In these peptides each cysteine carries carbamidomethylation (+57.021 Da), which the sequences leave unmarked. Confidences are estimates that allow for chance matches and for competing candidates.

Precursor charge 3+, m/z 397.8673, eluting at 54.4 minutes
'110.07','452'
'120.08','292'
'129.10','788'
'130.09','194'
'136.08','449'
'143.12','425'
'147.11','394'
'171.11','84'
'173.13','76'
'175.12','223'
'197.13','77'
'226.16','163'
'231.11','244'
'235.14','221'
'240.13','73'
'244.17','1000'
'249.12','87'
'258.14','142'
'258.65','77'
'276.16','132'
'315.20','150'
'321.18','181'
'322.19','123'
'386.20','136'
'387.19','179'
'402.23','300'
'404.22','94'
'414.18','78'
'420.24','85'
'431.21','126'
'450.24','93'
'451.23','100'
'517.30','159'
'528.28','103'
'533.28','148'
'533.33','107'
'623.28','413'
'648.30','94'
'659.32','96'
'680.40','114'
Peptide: MKGNLDMSAPK
Probability: 0.99
Chemical formula: C49H86N14O16S2
Error: +1.1 ppm
Explained intensity: 42%
Measured neutral mass: 1190.580 Da
Order taken from the database: M1-N4
Ion assignments: y1 at 147.11 | y2 at 244.17 | y3 at 315.20 | y4 at 402.23 | y5 at 533.28 | y6 at 648.30 | b4 at 431.21 | b6 at 659.32 | y1-H2O at 129.10 | y1-NH3 at 130.09 | y2-H2O at 226.16 | b4-NH3 at 414.18

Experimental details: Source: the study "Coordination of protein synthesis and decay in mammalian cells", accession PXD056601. The sample under study is from Mus musculus. Digestion was done with trypsin. Which instrument and fragmentation? Orbitrap Exploris 480 and HCD.